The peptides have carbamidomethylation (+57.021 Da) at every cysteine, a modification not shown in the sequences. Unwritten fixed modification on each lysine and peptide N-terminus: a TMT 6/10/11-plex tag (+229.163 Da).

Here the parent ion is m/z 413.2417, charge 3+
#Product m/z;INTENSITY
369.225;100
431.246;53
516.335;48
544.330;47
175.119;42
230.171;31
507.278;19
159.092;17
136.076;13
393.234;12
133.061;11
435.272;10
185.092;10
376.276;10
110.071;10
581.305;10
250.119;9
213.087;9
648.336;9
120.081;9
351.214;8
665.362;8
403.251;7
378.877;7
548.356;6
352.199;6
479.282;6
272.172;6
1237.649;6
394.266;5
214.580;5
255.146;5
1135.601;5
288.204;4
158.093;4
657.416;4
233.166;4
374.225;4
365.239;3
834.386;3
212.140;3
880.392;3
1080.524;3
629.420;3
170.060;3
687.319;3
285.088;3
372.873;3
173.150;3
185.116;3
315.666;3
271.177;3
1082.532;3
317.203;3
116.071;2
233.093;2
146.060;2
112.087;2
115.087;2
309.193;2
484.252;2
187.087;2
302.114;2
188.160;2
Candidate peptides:
* SGGLLPDPPR | secure, 99%
Modifications: only the fixed ones
Chemical formula: C52[13C]4H93N14[15N]O16
Precursor mass error: +0.3 ppm
Source protein: YLP motif-containing protein 1 (YLPM1, P49750)
Location: 741-750
Protein's organism: Homo sapiens
Neutral mass: 1236.703 Da
Identified fragments:
112.087	immonium R-NH3
158.093	y1-NH3
175.119	y1
185.092	internal-PD-CO
185.116	y3++
213.087	internal-PD
230.171	intact tag
255.146	y2-NH3
272.172	y2
317.203	b1
351.214	y3-H2O
352.199	y3-NH3
369.225	y3
374.225	b2
403.251	a3
431.246	b3
484.252	y4
516.335	a4
544.330	b4
581.305	y5
629.420	a5
657.416	b5

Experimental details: The sample was taken from Homo sapiens. Experimental condition: strain: iPSC line with NKX2-1 GFP and SFTPC tdTomato reporters; material: iPSC-derived alveolar epithelial type 2 cells; genotype: doxycycline-inducible KRAS G12D in AAVS1; extract: whole proteome; tmt mix: doxycycline vs vehicle. Proteins were proteolysed with trypsin. Acquisition was done on Q Exactive HF-X. Fragments with a clear isotope pattern were recalculated as singly charged ions.